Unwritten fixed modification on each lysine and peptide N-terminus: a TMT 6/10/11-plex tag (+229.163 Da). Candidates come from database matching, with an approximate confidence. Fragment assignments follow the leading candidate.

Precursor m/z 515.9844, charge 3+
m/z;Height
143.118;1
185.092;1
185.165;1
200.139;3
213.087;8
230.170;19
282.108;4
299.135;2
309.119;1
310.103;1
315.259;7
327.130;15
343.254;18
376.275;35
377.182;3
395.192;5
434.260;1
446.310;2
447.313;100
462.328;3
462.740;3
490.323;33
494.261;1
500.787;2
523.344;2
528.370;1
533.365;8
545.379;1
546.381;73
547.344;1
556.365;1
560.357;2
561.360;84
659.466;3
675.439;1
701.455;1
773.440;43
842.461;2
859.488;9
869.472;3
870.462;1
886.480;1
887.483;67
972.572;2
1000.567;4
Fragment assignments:
376.28,y1
447.31,y2
546.38,y3
659.47,y4
343.25,b1
490.32,b2
561.36,b3
773.44,b5
887.48,b6
1000.57,b7
528.37,y3-H2O
869.47,b6-H2O
870.46,b6-NH3
315.26,a1
462.33,a2
533.37,a3
859.49,a6
972.57,a7
185.09,int(PD-CO)
213.09,int(PD)
327.13,int(PDN)
230.17,cleaved tag
Call: IFAPDNIVAK
ID confidence: 99%
Elemental formula: C67[13C]8H122N14[15N]2O18
Share of listed intensity explained: 92%
Bond coverage: 8 of 9
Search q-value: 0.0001
Measured neutral mass: 1544.931 Da
Order taken from the database: P4-D5

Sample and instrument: The sample was taken from Drosophila melanogaster. Sample details: run type: fraction series; strain: w1118; material: thorax (skeletal muscle), male; mixed conditions: age 1 week and 8 weeks; fraction: 6. Digested with trypsin. Fragment spectra were generated by HCD and measured on Orbitrap Fusion.